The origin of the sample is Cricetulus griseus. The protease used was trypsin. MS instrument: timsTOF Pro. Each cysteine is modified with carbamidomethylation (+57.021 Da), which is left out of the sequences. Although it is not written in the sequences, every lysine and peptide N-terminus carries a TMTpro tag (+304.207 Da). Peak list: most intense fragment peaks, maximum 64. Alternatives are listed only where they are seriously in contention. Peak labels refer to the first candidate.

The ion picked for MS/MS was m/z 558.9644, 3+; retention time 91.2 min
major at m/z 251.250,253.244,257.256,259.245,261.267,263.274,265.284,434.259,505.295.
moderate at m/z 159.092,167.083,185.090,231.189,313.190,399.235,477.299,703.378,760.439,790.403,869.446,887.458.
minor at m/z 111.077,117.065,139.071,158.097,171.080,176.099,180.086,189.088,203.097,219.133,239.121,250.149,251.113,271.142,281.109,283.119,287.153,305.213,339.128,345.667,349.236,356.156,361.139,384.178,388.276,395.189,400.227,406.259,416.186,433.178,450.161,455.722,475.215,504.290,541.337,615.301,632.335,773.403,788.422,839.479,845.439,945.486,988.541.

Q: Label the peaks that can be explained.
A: y(5) at 632.335 | y(6) +A at 703.378 | y(7) +S at 790.403 | y(8) +P at 887.458 | b(1) +E at 434.259 | b(2) +A at 505.295 | b(4) +PW at 788.422 | y(3)-H2O at 399.235 | y(3)-NH3 at 400.227 | y(5)-NH3 at 615.301 | y(8)-H2O at 869.446 | a(1) at 406.259 | a(2) at 477.299 | immonium W at 159.092 | tag ion at 305.213

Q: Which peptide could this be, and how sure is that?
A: EAPWPSAQSEIR
How sure: 99%
Next best: n/a

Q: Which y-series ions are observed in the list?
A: y5, y6, y7 and y8.